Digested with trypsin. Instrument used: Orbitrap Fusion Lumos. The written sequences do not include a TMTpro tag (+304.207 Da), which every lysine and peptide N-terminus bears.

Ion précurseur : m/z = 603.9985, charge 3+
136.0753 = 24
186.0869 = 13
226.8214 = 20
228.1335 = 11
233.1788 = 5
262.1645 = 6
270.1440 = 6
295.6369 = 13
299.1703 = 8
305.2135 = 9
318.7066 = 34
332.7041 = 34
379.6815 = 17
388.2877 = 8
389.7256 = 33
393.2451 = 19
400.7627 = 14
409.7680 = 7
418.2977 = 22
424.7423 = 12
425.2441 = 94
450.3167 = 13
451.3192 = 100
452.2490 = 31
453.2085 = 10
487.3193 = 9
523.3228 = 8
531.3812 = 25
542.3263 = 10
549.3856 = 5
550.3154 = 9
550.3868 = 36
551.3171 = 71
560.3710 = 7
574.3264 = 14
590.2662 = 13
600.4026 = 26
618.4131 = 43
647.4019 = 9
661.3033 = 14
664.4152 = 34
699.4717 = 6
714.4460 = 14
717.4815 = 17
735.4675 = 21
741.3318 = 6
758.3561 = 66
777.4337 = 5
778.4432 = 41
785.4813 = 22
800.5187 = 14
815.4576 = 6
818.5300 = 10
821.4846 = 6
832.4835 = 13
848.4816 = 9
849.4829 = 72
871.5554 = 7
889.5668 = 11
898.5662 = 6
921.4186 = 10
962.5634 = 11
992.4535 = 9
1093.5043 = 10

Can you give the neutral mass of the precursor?
1808.974 Da, from (m/z − 1.00728) × 3.

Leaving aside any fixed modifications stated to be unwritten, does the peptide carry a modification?
No, nothing to report.

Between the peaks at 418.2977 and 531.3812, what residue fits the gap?
Subtraction gives 113.0835, which matches the residue mass of leucine or isoleucine (L/I) (113.0841).

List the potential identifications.
ILSVTAYPAHYDR
Confidence: confident

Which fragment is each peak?
y3 = 453.2085, y4 = 590.2662, y4(2+) = 295.6369, y5 = 661.3033, y6 = 758.3561, y6(2+) = 379.6815, y7 = 921.4186, y8 = 992.4535, y9 = 1093.5043, b1 = 418.2977, b2 = 531.3812, b3 = 618.4131, b4 = 717.4815, b5 = 818.5300, b6 = 889.5668, y6-17 = 741.3318, b3-18 = 600.4026, b4-18 = 699.4717, b5-18 = 800.5187, b6-18 = 871.5554, imm Y = 136.0753, intact tag = 305.2135
Likely co-fragmented peptide: M(+15.99)VINALNANVK, charge 3, m/z 604.36; its peaks: y1 = 451.3192, y2 = 550.3868, b2 = 551.3171, y4 = 735.4675, b4 = 778.4432, b5 = 849.4829, b6 = 962.5634